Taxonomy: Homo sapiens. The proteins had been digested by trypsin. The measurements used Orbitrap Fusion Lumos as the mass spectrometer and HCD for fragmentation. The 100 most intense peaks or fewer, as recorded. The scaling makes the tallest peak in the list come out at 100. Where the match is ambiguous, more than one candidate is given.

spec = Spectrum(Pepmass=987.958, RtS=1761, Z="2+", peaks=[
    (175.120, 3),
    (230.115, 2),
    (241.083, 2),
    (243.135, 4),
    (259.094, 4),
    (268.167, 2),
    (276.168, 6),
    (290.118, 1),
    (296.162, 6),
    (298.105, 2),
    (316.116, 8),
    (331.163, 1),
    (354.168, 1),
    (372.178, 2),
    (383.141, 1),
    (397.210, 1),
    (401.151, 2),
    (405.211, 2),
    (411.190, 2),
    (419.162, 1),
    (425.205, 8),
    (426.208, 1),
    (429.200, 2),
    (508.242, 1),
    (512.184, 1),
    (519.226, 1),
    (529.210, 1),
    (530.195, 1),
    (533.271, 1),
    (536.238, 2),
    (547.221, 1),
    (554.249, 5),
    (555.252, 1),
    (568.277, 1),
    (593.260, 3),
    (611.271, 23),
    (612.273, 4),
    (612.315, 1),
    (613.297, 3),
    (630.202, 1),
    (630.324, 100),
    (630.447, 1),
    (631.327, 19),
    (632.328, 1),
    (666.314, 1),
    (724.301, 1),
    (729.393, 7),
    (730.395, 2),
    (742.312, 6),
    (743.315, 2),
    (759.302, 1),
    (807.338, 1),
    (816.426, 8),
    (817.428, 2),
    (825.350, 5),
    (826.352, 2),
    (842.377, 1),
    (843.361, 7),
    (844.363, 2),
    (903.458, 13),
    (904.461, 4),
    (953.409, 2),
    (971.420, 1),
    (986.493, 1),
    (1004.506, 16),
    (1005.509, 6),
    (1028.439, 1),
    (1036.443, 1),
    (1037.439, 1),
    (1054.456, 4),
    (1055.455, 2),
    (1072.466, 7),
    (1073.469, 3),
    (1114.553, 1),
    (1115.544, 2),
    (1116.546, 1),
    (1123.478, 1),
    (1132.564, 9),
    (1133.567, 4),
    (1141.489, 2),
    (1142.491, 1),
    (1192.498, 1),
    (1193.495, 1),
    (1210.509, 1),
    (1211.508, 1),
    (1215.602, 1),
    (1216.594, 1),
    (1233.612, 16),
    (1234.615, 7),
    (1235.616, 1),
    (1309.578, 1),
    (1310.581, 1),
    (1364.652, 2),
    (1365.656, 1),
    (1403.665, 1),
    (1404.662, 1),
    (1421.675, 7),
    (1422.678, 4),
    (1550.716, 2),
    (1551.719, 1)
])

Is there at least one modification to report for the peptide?
Yes, cyclisation to pyroglutamate on the N-terminus.

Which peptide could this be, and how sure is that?
[-17.0265]-QALEEGMTQTSSVPQETR
Probability: 99%

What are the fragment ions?
630.324 is y5 | 611.271 is b6 | 631.327 is y5 iso1 | 1233.612 is y11 | 1004.506 is y9 | 903.458 is y8 | 1132.564 is y10 | 816.426 is y7 | 316.116 is int(EEG) | 425.205 is b4 | 729.393 is y6 | 1234.615 is y11 iso1 | 1421.675 is y13 | 843.361 is b8 | 1072.466 is b10 | 276.168 is y2 | 296.162 is b3 | 1005.509 is y9 iso1 | 742.312 is b7 | 554.249 is b5 | 825.350 is b8-H2O | 612.273 is b6 iso1 | 1054.456 is b10-H2O | 904.461 is y8 iso1 | 1422.678 is y13 iso1 | 1133.567 is y10 iso1 | 259.094 is int(EE) | 243.135 is int(LE) | 593.260 is b6-H2O | 613.297 is y5-NH3 | 1073.469 is b10 iso1 | 175.120 is y1 | 429.200 is int(LEEG) | 372.178 is int(LEE) | 817.428 is y7 iso1 | 1055.455 is b10-H2O iso1 | 405.211 is y3 | 1364.652 is y12 | 298.105 is int(EEG-H2O) | 536.238 is b5-H2O | 953.409 is b9-H2O | 844.363 is b8 iso1 | 1141.489 is b11-H2O | 268.167 is a3 | 1115.544 is y10-NH3 | 730.395 is y6 iso1 | 230.115 is int(TQ) | 826.352 is b8-H2O iso1 | 1550.716 is y14 | 241.083 is int(EE-H2O) | 743.315 is b7 iso1 | 1215.602 is y11-H2O | 331.163 is int(TQT) | 533.271 is y4 | 1365.656 is y12 iso1 | 1114.553 is y10-H2O | 419.162 is int(EGMT) | 1551.719 is y14 iso1 | 971.420 is b9 | 1403.665 is y13-H2O | 426.208 is b4 iso1 | 290.118 is int(GMT) | 632.328 is y5 iso2 | 1142.491 is b11-H2O iso1 | 354.168 is int(LEE-H2O) | 397.210 is a4 | 724.301 is b7-H2O | 1116.546 is y10-NH3 iso1 | 555.252 is b5 iso1 | 612.315 is y5-H2O | 1404.662 is y13-H2O iso1 | 1235.616 is y11 iso2

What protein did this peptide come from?
Histone-lysine N-methyltransferase SETD5 (SETD5, Q9C0A6), residues 787 to 804.